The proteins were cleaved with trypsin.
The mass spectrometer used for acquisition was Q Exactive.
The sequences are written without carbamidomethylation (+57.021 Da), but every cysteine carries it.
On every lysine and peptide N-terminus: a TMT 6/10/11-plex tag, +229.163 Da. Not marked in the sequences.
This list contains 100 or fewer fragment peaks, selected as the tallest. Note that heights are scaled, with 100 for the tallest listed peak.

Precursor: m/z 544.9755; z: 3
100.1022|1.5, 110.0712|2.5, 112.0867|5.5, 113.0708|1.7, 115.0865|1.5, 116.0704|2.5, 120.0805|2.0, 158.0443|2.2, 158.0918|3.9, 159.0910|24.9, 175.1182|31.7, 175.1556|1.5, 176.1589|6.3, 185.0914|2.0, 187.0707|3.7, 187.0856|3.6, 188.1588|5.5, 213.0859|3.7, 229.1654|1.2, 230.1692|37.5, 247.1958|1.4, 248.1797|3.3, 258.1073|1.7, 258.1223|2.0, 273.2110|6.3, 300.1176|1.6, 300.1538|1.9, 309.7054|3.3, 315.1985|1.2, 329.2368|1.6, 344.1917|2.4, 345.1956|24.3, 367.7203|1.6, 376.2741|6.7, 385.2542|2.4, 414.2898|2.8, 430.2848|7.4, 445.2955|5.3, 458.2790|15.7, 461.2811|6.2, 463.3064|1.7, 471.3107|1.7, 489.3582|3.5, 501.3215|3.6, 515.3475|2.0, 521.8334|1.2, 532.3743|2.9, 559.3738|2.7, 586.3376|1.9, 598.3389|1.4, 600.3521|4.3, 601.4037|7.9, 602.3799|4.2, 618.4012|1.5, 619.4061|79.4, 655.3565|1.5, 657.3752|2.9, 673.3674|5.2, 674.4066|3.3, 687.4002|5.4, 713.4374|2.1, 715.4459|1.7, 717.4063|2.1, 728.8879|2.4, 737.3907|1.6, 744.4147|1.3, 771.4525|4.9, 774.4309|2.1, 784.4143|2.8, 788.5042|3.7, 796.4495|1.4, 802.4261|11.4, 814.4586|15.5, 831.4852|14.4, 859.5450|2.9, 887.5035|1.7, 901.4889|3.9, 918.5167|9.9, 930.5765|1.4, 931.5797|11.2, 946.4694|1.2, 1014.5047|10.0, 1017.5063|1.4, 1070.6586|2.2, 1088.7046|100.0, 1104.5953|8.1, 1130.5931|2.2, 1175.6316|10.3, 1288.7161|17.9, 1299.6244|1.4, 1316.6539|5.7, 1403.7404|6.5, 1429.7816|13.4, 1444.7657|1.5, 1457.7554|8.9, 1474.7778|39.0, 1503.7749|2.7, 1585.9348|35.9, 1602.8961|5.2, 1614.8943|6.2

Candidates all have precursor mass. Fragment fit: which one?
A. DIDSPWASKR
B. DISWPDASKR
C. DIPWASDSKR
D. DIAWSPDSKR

D fits best.

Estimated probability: 99%
Interpreted peaks: 112.0867 R-NH3 immonium, 158.0918 y1-NH3, 159.0910 W immonium, 175.1182 y1, 185.0914 internal SP, 213.0859 internal PD, 230.1692 intact tag, 258.1223 internal AW, 300.1176 internal SPD, 345.1956 b1, 367.7203 y4++, 430.2848 a2, 445.2955 internal SK, 458.2790 b2, 501.3215 a3, 515.3475 y2-NH3, 532.3743 y2, 602.3799 y3-NH3, 619.4061 y3, 657.3752 internal PDSK, 717.4063 y4-NH3, 774.4309 a5, 784.4143 b5-H2O, 802.4261 b5, 814.4586 y5-NH3, 831.4852 y5, 901.4889 y6-NH3, 918.5167 y6, 1014.5047 b7, 1104.5953 y7, 1175.6316 y8, 1288.7161 y9